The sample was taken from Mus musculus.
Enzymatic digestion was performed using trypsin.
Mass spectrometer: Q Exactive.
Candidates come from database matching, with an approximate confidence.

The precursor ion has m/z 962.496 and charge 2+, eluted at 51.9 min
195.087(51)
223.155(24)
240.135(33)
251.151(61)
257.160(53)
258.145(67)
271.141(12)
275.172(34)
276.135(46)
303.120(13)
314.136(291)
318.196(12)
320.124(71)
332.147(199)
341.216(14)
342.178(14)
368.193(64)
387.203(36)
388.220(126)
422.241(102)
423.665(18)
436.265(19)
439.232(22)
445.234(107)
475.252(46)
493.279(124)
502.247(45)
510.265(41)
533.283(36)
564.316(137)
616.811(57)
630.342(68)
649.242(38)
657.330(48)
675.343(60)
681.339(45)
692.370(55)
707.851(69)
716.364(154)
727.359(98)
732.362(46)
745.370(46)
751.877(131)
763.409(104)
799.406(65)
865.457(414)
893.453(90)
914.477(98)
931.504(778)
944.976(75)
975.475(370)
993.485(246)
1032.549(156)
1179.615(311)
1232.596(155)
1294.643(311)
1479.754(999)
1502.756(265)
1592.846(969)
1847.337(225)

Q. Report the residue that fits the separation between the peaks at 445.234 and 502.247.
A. The separation is 57.013, consistent with glycine (G) at residue mass 57.021.

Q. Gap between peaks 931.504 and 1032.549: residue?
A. The gap comes to 101.045. The residue that fits is threonine (T), residue mass 101.048.

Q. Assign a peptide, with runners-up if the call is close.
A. GHHLGKDFTPAAQAAFQK
Confidence in the match: very strong
Other candidates: none found

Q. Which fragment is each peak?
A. 195.087 [b2]; 223.155 [internal-HL-CO]; 240.135 [internal-PAA]; 251.151 [internal-HL]; 257.160 [y2-H2O]; 258.145 [y2-NH3]; 271.141 [internal-AAQ]; 275.172 [y2]; 276.135 [internal-FQ]; 314.136 [b3-H2O]; 332.147 [b3]; 342.178 [internal-AAQA]; 368.193 [internal-PAAQ]; 422.241 [y3]; 436.265 [internal-HLGK]; 439.232 [internal-PAAQA]; 445.234 [b4]; 493.279 [y4]; 502.247 [b5]; 510.265 [internal-PAAQAA]; 564.316 [y5]; 616.811 [b12++]; 630.342 [b6]; 675.343 [y6-NH3]; 692.370 [y6]; 707.851 [b14-NH3++]; 716.364 [b14++]; 727.359 [b7-H2O]; 745.370 [b7]; 751.877 [b15++]; 763.409 [y7]; 865.457 [y16++]; 914.477 [y9-NH3]; 931.504 [y9]; 975.475 [b9-H2O]; 993.485 [b9]; 1032.549 [y10]; 1179.615 [y11]; 1232.596 [b12]; 1294.643 [y12]; 1479.754 [y14]; 1502.756 [b15]; 1592.846 [y15]